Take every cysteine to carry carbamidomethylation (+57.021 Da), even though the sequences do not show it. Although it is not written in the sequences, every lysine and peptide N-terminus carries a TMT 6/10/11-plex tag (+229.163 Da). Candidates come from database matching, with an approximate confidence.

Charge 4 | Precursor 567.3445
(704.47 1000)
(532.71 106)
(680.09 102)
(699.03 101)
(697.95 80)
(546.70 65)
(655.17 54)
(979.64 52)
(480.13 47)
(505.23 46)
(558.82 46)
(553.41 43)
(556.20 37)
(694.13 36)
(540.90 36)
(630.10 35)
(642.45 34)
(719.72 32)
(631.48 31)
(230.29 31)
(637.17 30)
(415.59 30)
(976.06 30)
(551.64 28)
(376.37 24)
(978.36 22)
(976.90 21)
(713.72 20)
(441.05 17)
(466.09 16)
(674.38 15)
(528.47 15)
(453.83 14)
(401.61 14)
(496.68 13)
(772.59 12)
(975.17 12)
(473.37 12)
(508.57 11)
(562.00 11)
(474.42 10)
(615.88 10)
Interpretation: LKEEGNEQFKK - 0.90
Modified residues: only the fixed ones | Formula: C91[13C]16H176N20[15N]4O28 | Calculated mass: 2265.3504 Da | Precursor error: -0.7 ppm | Share of listed intensity explained: 8% | Backbone bonds with an ion: 5 of 10 | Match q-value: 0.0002 | Protein's organism: Homo sapiens | Neutral mass: 2265.349 Da
Marked peaks:
ion	m/z
y1 +K	376.37
y7^2	655.17
y8^2 +E	719.72
b7^2	630.10
b8^2 +Q	694.13

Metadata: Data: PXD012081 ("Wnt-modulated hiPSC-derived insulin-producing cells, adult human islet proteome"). The specimen is from Homo sapiens. The sample: run type: fraction series; material: hiPSC-derived pancreatic endocrine cells and adult pancreatic islets (mixed in TMT pool); extract: basic pH reversed-phase peptide fraction. Protein cleavage by trypsin. MS/MS on Orbitrap Fusion, fragmentation by CID. Low-resolution MS/MS; allow 0.5 m/z on fragment masses.